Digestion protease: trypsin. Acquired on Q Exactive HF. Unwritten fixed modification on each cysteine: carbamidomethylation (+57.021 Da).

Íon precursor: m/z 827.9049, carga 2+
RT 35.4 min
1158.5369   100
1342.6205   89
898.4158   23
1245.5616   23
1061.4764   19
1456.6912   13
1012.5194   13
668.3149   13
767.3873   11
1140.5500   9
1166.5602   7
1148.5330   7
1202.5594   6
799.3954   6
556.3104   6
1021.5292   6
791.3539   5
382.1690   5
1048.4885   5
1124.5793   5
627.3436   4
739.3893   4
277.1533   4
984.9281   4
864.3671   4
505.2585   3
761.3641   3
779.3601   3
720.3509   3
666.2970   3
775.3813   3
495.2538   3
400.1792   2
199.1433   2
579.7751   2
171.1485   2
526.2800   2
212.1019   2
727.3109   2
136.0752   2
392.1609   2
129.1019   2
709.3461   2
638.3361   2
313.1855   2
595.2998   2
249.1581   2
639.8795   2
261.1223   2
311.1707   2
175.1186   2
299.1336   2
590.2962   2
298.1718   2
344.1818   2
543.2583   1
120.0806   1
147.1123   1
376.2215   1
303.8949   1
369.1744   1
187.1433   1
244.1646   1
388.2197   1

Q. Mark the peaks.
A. {"136.08": "Imm-Y", "171.15": "a(2)", "175.12": "y(1)", "199.14": "b(2)", "212.10": "internal-NP", "261.12": "internal-PY", "299.13": "internal-NPS", "311.17": "internal-VNP", "313.19": "b(3)", "392.16": "internal-PYM", "505.26": "y(4)", "579.78": "y(9)++", "668.31": "y(5)", "739.39": "b(7)-H2O", "767.39": "y(6)", "898.42": "y(7)", "1061.48": "y(8)", "1158.54": "y(9)", "1245.56": "y(10)", "1342.62": "y(11)", "1456.69": "y(12)"}

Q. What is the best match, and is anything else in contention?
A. VVNPSPYMVYMQAR - near certain

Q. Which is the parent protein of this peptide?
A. anthranilate synthase (PPAR00522_LOCUS17232, A0A7S0YMU6, Polytomella parva), residues 365 to 378.

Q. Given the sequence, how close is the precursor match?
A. Referenced to the computed m/z of 827.9076, the error is -3.3 ppm.

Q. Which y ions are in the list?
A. y1, y4, y5, y6, y7, y8, y9, y10, y11 and y12.